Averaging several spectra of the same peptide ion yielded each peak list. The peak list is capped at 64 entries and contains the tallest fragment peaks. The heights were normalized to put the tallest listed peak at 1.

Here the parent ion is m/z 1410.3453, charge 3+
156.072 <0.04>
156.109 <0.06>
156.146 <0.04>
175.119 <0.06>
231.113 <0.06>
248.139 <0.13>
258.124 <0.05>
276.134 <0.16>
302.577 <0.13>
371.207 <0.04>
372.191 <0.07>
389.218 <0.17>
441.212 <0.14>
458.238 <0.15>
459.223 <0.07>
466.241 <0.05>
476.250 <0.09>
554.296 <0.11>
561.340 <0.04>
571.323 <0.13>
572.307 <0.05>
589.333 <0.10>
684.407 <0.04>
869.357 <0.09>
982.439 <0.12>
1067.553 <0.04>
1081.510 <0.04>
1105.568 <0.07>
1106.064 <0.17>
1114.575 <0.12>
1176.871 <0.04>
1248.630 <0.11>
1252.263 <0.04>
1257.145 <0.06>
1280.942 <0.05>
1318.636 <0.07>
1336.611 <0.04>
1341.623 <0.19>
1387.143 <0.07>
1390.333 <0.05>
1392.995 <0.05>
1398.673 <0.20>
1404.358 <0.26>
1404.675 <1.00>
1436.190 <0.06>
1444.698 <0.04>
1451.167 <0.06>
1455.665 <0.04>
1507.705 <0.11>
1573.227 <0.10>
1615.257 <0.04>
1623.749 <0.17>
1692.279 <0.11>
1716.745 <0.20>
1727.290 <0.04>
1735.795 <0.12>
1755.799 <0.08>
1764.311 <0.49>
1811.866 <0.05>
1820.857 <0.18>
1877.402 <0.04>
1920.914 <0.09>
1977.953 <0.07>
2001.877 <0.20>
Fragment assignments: 175.12 -> y1 +R, 466.24 -> y3 +QY, 869.36 -> y6 +C[Carbamidomethyl]NE, 982.44 -> y7 +I, 1081.51 -> y8 +V, 1341.62 -> y10 +PY, 1455.67 -> y11 +N, 1716.75 -> y13 +C[Carbamidomethyl]T, 2001.88 -> y16 +GLD, 1336.61 -> y22 2+, 1387.14 -> y23 2+ +T, 1451.17 -> y24 2+ +Q, 1507.71 -> y25 2+ +L, 1573.23 -> y26 2+ +M, 1623.75 -> y27 2+ +T, 1692.28 -> y28 2+ +H, 1735.80 -> y29 2+ +S, 1764.31 -> y30 2+ +G, 1820.86 -> y31 2+ +I, 1877.40 -> y32 2+ +L, 1920.91 -> y33 2+ +S, 1280.94 -> y33 3+, 1318.64 -> y34 3+ +L, 276.13 -> b2 +QF, 389.22 -> b3 +L, 476.25 -> b4 +S, 589.33 -> b5 +L, 1114.58 -> b20 2+, 1257.15 -> b23 2+ +GLD, 1444.70 -> b26 2+ +C[Carbamidomethyl]TN, 1727.29 -> y29-NH3 2+, 1755.80 -> y30-NH3 2+, 258.12 -> b2-H2O, 371.21 -> b3-H2O, 372.19 -> b3-NH3, 458.24 -> b4-H2O, 459.22 -> b4-NH3, 571.32 -> b5-H2O, 572.31 -> b5-NH3, 684.41 -> b6-H2O, 1067.55 -> b10-NH3, 1105.57 -> b20-H2O 2+, 1106.06 -> b20-NH3 2+, 1248.63 -> b23-NH3 2+, 1436.19 -> b26-NH3 2+, 248.14 -> a2, 561.34 -> a5, 1404.68 -> precursor-NH3 3+
Leading candidate: QFLSLIGSHTMLQTTANRLDGLDC[Carbamidomethyl]TNPYVIC[Carbamidomethyl]NEQYR (0.99)
Chemical formula: C181H286N52O59S3; Bonds covered: 22 of 35

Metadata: Origin (species): Escherichia coli. Fragmentation method: HCD.